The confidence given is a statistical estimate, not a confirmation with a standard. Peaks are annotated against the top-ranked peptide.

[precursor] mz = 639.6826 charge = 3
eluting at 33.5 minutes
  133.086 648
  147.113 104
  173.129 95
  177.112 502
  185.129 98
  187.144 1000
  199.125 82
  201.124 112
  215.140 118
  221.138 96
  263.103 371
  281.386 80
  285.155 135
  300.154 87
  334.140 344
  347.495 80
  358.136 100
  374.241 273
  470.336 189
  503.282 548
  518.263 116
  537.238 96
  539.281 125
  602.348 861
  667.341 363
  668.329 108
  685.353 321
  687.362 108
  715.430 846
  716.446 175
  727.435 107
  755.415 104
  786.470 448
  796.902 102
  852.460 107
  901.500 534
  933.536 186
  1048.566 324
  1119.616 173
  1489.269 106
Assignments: 147.113 [y1], 185.129 [int IA], 187.144 [a2], 215.140 [b2], 263.103 [int FD], 285.155 [int NGL], 300.154 [int IAD], 334.140 [int AFD], 358.136 [int ADNG], 374.241 [y3], 503.282 [y4], 602.348 [y5], 667.341 [b7-H2O], 668.329 [b7-NH3], 685.353 [b7], 715.430 [y6], 786.470 [y7], 852.460 [b9-NH3], 901.500 [y8], 1048.566 [y9], 1119.616 [y10]
Candidates, best first:
- TIADNGLLAFDALVENLK, near certain, 99%
Formula: C86H141N21O28 | Precursor error: +0.2 ppm | Order not shown by the fragments: T1-I2, A3-L7, N16-L17

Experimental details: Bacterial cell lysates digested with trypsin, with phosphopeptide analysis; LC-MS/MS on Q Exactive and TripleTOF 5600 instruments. Conditions of this sample: organism: Helicobacter pylori. Cleavage enzyme: trypsin.